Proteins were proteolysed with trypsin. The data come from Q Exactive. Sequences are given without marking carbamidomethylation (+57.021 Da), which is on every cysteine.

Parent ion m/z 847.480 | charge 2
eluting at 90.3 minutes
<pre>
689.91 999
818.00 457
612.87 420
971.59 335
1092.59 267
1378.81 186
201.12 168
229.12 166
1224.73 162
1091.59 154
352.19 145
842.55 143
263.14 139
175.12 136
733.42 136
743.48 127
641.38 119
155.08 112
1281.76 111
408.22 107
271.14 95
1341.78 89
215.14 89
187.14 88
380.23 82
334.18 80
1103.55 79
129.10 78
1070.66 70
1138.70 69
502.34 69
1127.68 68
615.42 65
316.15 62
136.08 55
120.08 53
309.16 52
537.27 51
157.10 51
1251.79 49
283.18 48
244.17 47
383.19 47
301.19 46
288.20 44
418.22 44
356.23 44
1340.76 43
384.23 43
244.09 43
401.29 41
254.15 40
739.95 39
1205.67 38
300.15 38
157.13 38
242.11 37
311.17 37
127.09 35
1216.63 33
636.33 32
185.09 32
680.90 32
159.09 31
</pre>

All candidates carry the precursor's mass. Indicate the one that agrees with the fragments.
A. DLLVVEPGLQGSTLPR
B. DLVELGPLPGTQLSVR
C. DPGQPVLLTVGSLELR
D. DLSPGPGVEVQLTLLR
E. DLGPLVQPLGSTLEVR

D, which is DLSPGPGVEVQLTLLR. Matched b and y fragment ions: 3 for A, 4 for B, 2 for C, 19 for D and 4 for E.

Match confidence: 99%
Fragment annotation: y13 2+ 689.91 | y11 2+ 612.87 | y8 971.59 | y13 1378.81 | a2 201.12 | b2 229.12 | y11 1224.73 | y7 842.55 | y1 175.12 | y14 2+ 733.42 | y6 743.48 | y12 2+ 641.38 | internal PG 155.08 | y12 1281.76 | internal PGPGV 408.22 | internal LT 215.14 | internal LT-CO 187.14 | internal GV-CO 129.10 | y9 1070.66 | y4 502.34 | y10 1127.68 | y5 615.42 | b3 316.15 | internal PGPG 309.16 | internal PGPGVE 537.27 | internal GV 157.10 | internal PGVE 383.19 | y2 288.20 | y3 401.29 | internal PGV 254.15 | internal SPG 242.11 | internal GPGV 311.17 | internal PG-CO 127.09 | internal SP 185.09 | y13-H2O 2+ 680.90